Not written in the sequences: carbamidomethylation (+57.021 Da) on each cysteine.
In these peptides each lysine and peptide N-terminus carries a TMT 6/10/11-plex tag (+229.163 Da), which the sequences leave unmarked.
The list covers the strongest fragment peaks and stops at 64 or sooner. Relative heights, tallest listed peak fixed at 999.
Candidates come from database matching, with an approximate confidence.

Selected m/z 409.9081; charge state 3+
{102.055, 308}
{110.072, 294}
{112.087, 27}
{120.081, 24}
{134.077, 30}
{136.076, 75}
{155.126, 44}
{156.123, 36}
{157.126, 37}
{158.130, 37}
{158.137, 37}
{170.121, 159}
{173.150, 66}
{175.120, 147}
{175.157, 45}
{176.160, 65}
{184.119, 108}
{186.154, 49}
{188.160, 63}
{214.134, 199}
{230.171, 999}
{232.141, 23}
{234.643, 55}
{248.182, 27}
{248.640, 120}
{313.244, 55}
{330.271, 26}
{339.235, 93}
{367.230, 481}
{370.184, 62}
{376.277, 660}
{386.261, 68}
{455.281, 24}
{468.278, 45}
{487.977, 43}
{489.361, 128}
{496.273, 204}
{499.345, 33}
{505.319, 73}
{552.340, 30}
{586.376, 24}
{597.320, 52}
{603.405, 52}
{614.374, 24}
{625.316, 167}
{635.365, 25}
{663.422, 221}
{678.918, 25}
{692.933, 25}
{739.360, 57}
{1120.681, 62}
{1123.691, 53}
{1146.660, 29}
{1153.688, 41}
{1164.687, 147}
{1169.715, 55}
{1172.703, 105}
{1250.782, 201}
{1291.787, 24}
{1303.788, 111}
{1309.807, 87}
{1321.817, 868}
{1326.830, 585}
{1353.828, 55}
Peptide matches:
- HEGIADK [15%]
- HEGLADK [15%]
Mass alone cannot separate the I and L versions.
Precursor neutral mass: 1226.702 Da
Assignments (best match): 102.055 imm E; 110.072 imm H; 184.119 b1++; 230.171 cleaved tag; 248.640 b2++; 339.235 a1; 367.230 b1; 376.277 y1; 468.278 a2; 496.273 b2

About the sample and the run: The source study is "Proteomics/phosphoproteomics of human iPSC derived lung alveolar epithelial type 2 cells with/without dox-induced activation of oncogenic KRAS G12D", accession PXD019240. Species: Homo sapiens. Conditions of this sample: strain: iPSC line with NKX2-1 GFP and SFTPC tdTomato reporters; material: iPSC-derived alveolar epithelial type 2 cells; genotype: doxycycline-inducible KRAS G12D in AAVS1; extract: whole proteome; tmt mix: doxycycline vs vehicle. Proteolysis: trypsin. Acquisition instrument: Q Exactive HF-X. Fragments with a clear isotope pattern were recalculated as singly charged ions.